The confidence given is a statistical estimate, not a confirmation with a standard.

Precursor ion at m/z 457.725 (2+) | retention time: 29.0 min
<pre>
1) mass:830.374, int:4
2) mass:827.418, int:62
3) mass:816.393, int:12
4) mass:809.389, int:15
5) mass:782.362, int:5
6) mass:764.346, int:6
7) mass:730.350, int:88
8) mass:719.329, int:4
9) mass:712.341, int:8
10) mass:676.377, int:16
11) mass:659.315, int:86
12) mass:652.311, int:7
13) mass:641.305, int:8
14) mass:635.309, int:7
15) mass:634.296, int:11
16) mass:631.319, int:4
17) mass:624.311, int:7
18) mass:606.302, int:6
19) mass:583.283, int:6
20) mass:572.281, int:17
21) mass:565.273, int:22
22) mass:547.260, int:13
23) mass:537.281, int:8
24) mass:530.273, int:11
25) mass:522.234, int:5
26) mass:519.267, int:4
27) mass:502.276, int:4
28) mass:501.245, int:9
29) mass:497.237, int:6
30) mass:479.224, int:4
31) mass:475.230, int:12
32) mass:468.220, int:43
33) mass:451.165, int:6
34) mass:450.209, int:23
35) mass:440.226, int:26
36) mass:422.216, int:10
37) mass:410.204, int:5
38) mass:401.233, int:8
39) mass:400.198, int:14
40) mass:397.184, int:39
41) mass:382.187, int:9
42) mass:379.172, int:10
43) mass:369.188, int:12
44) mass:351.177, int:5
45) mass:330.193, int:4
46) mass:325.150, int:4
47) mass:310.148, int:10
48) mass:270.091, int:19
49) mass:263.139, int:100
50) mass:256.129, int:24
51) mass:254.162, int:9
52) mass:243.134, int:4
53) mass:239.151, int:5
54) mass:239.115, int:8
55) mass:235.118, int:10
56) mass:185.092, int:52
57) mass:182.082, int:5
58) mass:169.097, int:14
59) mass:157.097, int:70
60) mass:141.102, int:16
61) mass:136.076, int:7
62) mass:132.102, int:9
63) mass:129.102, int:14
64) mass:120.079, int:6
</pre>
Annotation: {"y(2) +PF": 263.139, "y(3) +H": 400.198, "y(4) +T": 501.245, "y(5) +A": 572.281, "y(6) +S": 659.315, "y(7) +A": 730.350, "b(2) +SP": 185.092, "b(3) +A": 256.129, "b(7)": 652.311, "y(3)-H2O": 382.187, "y(6)-H2O": 641.305, "y(7)-H2O": 712.341, "y(8)-H2O": 809.389, "b(4)-H2O": 325.150, "b(6)-H2O": 497.237, "b(7)-H2O": 634.296, "a(2)": 157.097, "a(7)": 624.311, "PA-CO internal": 141.102, "PA internal": 169.097, "HP internal": 235.118, "TH internal": 239.115, "ATH internal": 310.148, "SATH internal": 397.184, "PASATH internal": 565.273, "imm. F": 120.079}
Top candidate: SPASATHPF (confidence 99%)
Mods: none | Monoisotopic mass: 913.4294 Da | Organism: Homo sapiens | Neutral mass: 913.435 Da

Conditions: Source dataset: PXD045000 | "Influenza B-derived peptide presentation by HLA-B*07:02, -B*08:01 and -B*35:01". Organism(s): Homo sapiens. The experiment did not involve protease digestion of the sample. The experiment used Q Exactive as its mass spectrometer.